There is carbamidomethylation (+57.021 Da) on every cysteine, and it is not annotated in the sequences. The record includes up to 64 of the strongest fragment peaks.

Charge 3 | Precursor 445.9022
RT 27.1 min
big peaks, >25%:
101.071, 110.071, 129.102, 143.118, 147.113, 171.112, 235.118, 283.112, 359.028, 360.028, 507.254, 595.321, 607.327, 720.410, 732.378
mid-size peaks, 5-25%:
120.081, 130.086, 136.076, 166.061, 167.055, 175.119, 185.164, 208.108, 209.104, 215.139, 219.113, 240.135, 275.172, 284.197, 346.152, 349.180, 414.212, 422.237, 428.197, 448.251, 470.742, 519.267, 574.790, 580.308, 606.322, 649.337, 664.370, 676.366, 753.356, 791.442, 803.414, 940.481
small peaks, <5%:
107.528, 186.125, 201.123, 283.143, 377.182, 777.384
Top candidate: GLQPHAHFVSSR
Match probability: 99%
Modified residues: none
Formula: C59H90N20O16
Theoretical neutral mass: 1334.6844 Da
Intensity explained: 37%
Backbone bonds with an ion: 9 of 11
Precursor neutral mass: 1334.685 Da
Labelled peaks:
* 101.071 = imm. Q
* 110.071 = imm. H
* 120.081 = imm. F
* 143.118 = a2
* 171.112 = b2
* 175.119 = y1
* 349.180 = y3
* 448.251 = y4
* 470.742 = y8^2+
* 519.267 = y9^2+
* 595.321 = y5
* 732.378 = y6
* 803.414 = y7
* 940.481 = y8

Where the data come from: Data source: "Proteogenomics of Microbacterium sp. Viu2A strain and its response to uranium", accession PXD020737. Organism of origin: Microbacterium sp. Sample conditions: strain: Viu2A. Proteins were subjected to digestion with trypsin. The experiment used Q Exactive HF as its mass spectrometer.